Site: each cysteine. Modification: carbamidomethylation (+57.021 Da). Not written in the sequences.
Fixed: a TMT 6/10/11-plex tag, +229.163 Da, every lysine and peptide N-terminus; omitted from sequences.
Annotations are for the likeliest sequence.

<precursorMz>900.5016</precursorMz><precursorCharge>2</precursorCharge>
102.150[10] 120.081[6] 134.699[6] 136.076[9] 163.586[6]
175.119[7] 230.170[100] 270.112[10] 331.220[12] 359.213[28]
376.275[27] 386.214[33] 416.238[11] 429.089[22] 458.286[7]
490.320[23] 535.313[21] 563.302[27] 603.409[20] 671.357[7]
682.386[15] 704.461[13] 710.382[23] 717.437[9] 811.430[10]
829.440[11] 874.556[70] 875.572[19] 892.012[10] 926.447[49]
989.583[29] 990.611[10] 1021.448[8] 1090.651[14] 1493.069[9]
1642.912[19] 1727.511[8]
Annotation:
376.275: y1 +K
490.320: y3 +GG
603.409: y4 +L
704.461: y5 +T
874.556: y7 +GL
989.583: y8 +N[Deamidated]
1090.651: y9 +T
359.213: b1 +E
416.238: b2 +G
563.302: b3 +F
710.382: b4 +F
811.430: b5 +T
926.447: b6 +N[Deamidated]
331.220: a1
535.313: a3
120.081: imm(F)
230.170: whole tag
What it could be:
#1 EGFFTN[Deamidated]GLTLGGK | firm, 99%
Molecular formula: C77[13C]8H132N16[15N]2O24
Mass error: +0.9 ppm
Intensity explained: 67%
Protein's organism: Rattus norvegicus
Measured neutral mass: 1798.989 Da

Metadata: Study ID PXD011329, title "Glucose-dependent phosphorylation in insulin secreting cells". Derived from Rattus norvegicus. The sample: strain: INS-1E; material: cell lysate; medium: Krebs-Ringer bicarbonate HEPES buffer; multiplexed conditions: high glucose 16.7 mM and low glucose 2.5 mM at 5, 30 and 60 min. Enzyme: trypsin. Acquisition instrument: LTQ Orbitrap Elite.